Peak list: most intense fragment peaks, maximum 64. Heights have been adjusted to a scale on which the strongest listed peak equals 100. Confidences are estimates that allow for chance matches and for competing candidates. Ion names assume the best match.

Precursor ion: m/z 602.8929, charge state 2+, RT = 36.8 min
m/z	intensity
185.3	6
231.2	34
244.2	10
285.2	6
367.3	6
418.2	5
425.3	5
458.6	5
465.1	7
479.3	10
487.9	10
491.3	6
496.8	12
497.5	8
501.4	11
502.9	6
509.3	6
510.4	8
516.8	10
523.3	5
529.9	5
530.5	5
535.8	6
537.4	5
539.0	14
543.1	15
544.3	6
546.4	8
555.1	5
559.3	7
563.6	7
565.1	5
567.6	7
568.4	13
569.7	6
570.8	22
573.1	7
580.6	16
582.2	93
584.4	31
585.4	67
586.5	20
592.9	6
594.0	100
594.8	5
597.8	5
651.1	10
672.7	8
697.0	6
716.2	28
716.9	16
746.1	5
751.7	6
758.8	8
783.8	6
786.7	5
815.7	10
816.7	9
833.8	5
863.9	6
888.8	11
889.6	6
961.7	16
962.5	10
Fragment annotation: 244.2 (y_2+) | 509.3 (y_4+) | 496.8 (y_8++) | 546.4 (y_9++) | 568.4 (b_5+) | 833.8 (b_7+) | 961.7 (b_8+) | 491.3 (y_4-H2O+) | 185.3 (a_2+) | 594.0 (parent-H2O++) | 962.5 (b_8+ 13C)
Candidate: LVELLKHKPK (almost certain)
Mods: none | Calculated monoisotopic mass: 1203.7703 Da | Error: +0.8 ppm | Backbone bonds with an ion: 6 of 9 | Taxon: Bos taurus | Order not fixed by the main ion series: E3-L5, P9-K10

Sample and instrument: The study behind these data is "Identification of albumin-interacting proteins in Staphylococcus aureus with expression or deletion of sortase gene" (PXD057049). The sample comes from Staphylococcus aureus. Experimental condition: genotype: srtA deletion; treatment: albumin bait; extract: albumin pull-down. Cleavage enzyme: trypsin. Spectra were recorded on LTQ Orbitrap Elite using CID fragmentation. Fragment tolerance: 0.5 m/z.